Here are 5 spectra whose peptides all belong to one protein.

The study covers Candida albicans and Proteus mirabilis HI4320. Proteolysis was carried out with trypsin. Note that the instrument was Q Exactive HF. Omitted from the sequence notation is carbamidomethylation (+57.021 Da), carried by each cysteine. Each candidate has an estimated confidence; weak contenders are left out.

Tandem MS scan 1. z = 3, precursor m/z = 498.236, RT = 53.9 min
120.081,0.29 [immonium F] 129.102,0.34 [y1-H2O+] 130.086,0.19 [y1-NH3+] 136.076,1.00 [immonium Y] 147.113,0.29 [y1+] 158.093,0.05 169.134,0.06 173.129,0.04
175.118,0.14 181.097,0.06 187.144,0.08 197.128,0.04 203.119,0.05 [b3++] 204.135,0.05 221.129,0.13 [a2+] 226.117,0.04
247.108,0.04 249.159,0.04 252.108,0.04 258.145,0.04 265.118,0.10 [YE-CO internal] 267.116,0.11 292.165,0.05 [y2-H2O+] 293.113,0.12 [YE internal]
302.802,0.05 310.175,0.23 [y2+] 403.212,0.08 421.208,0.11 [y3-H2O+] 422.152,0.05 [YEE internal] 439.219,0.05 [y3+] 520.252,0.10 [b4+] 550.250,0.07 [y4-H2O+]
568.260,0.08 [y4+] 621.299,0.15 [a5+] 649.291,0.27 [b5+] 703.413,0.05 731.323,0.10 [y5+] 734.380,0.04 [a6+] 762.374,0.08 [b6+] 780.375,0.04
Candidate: TFRDELYEEYK (99%)

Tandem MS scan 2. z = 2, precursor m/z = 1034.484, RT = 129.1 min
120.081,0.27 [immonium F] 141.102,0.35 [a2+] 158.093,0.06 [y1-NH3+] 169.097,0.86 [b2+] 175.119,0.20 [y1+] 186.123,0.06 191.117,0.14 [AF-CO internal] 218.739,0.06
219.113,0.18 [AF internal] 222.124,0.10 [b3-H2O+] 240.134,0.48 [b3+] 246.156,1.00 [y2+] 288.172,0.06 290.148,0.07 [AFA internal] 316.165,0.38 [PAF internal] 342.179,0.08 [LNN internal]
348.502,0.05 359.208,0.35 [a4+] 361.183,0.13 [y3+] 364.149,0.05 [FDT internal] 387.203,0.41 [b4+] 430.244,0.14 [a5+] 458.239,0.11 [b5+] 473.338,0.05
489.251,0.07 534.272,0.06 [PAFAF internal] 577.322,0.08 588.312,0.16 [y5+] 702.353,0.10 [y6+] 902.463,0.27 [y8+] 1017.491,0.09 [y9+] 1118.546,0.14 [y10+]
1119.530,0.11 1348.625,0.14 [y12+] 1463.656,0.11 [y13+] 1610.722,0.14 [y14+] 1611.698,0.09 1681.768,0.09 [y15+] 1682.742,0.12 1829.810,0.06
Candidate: APAFAFDTETDSLNNIDAR (99%)

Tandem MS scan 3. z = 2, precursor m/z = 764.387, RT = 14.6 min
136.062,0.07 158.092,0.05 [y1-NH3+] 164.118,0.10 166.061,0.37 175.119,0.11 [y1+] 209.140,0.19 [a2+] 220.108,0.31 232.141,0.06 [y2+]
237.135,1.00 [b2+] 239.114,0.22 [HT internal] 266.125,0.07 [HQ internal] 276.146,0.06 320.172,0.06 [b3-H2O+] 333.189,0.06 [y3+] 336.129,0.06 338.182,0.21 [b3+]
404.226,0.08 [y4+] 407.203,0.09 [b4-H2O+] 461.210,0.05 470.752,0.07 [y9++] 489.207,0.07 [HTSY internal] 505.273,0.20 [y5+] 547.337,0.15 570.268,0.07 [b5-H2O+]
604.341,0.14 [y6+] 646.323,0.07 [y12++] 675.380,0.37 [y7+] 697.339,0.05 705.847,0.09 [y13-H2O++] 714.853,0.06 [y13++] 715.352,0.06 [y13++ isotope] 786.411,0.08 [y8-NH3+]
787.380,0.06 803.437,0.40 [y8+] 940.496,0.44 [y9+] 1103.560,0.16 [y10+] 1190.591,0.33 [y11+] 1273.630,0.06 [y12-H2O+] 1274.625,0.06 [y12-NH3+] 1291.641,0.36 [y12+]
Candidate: VHTSYHQAVTATGR (99%)

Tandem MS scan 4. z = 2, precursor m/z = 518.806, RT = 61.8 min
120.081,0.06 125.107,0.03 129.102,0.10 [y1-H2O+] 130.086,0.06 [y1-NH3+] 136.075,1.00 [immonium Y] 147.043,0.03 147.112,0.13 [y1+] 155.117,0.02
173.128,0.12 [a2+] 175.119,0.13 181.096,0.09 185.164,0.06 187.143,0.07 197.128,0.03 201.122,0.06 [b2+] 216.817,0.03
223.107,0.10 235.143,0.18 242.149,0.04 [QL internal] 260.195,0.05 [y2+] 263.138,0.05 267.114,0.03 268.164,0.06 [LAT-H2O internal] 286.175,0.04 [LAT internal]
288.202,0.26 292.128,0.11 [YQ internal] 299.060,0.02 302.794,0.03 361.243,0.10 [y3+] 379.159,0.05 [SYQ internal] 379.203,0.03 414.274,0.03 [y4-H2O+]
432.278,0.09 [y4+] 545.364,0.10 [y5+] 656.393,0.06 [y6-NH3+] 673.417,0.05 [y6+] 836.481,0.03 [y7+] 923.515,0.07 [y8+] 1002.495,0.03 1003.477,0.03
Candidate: LSYQLATIK (99%)

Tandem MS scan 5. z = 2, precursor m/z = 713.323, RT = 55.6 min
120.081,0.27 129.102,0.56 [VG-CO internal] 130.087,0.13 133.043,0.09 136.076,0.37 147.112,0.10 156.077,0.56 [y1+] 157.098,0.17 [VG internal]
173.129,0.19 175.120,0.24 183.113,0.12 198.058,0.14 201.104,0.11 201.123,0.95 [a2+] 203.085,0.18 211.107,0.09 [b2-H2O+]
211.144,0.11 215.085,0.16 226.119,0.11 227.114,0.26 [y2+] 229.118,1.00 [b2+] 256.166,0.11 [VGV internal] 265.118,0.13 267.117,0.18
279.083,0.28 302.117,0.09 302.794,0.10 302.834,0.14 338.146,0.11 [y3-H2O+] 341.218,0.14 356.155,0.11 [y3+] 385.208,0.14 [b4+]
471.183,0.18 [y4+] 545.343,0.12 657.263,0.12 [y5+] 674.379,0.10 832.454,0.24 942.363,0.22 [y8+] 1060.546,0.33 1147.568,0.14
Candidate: VEVGVGNNWDEAH (99%)
Another precursor seems to contribute: M(ox)MSPMSAEATVVR/2 at m/z 713.33, with y1+ 175.120, b2+ 279.083, y5+ 545.343, y6+ 674.379, y8+ 832.454, y10+ 1060.546

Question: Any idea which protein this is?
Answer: DNA polymerase I (polA, B4EZ66, Proteus mirabilis).

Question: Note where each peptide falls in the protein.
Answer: TFRDELYEEYK (68-78), LSYQLATIK (245-253), APAFAFDTETDSLNNIDAR (352-370), VHTSYHQAVTATGR (658-671), VEVGVGNNWDEAH (920-932).

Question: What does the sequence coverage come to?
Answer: The coverage comes to 66 of 932 residues, or 7%.